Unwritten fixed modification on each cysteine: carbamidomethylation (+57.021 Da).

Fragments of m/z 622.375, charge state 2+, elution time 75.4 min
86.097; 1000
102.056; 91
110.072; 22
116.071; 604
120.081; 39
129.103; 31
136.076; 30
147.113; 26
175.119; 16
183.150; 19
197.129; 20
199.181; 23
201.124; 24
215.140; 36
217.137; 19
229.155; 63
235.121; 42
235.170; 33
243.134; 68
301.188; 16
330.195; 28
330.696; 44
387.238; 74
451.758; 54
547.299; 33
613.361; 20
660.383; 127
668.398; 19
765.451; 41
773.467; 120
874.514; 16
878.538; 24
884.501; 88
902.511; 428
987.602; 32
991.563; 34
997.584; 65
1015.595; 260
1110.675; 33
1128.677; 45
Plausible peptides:
1) HPLQALLEIIP (prob. 99%)
Backbone bonds with an ion: 7 of 10 | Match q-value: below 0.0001 | Protein: D-2-hydroxyglutarate dehydrogenase (GPY51_01965, A0A6L9JFB9) | Protein positions: 1009-1019 | Observed mass: 1242.735 Da
Peaks accounted for: 116.071 -> y1; 229.155 -> y2; 235.121 -> b2; 547.299 -> b5; 660.383 -> b6; 330.696 -> b6^2; 773.467 -> b7; 387.238 -> b7^2; 902.511 -> b8; 451.758 -> b8^2; 1015.595 -> b9; 1128.677 -> b10; 878.538 -> y8-H2O; 330.195 -> b3-H2O; 884.501 -> b8-H2O; 997.584 -> b9-H2O; 1110.675 -> b10-H2O; 874.514 -> a8; 987.602 -> a9; 215.140 -> internal LE-CO; 243.134 -> internal LE; 86.097 -> Imm-L/I; 102.056 -> Imm-E; 110.072 -> Imm-H

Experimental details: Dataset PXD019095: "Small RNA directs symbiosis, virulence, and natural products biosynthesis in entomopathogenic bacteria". The sample was sourced from Photorhabdus laumondii. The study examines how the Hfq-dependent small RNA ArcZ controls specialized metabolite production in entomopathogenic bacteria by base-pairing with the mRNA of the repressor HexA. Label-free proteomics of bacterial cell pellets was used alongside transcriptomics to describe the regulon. Cleaved with trypsin. Mass spectrometer: Q Exactive.